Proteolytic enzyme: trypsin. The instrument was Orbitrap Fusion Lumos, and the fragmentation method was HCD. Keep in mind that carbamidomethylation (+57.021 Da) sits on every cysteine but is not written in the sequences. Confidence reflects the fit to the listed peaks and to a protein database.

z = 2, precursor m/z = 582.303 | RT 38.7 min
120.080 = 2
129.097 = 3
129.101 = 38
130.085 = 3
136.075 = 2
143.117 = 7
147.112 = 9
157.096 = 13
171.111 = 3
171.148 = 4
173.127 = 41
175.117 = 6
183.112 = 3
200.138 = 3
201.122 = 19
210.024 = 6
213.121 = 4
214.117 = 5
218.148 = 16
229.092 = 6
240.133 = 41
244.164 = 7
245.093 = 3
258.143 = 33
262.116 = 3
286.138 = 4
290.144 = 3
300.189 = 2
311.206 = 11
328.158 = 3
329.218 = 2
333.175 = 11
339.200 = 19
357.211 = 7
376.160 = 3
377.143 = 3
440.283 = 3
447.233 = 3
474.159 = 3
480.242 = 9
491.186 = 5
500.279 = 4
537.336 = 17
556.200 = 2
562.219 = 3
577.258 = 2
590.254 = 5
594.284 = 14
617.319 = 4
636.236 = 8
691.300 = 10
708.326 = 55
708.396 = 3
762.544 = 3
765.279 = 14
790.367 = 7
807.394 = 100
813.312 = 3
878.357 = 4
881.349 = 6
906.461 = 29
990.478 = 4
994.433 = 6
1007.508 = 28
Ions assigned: 147.112 = y1+ | 218.148 = y2+ | 333.175 = y3+ | 480.242 = y4+ | 594.284 = y5+ | 708.326 = y6+ | 807.394 = y7+ | 906.461 = y8+ | 1007.508 = y9+ | 157.096 = b2+ | 258.143 = b3+ | 357.211 = b4+ | 130.085 = y1-NH3+ | 200.138 = y2-H2O+ | 201.122 = y2-NH3+ | 577.258 = y5-NH3+ | 691.300 = y6-NH3+ | 790.367 = y7-NH3+ | 990.478 = y9-NH3+ | 240.133 = b3-H2O+ | 339.200 = b4-H2O+ | 129.101 = a2+ | 329.218 = a4+ | 214.117 = VN internal | 229.092 = NN internal | 262.116 = NF internal | 300.189 = VTV internal | 328.158 = VNN internal | 376.160 = NNF internal | 377.143 = NFD internal | 491.186 = NNFD internal | 120.080 = imm F
Suggested sequence: GVTVVNNFDAK, confident, 99%
Modified residues: none
Molecular formula: C51H82N14O17
Theoretical neutral mass: 1162.5982 Da
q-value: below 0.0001
Precursor neutral mass: 1162.591 Da
Stretches of unproven order: G1-V2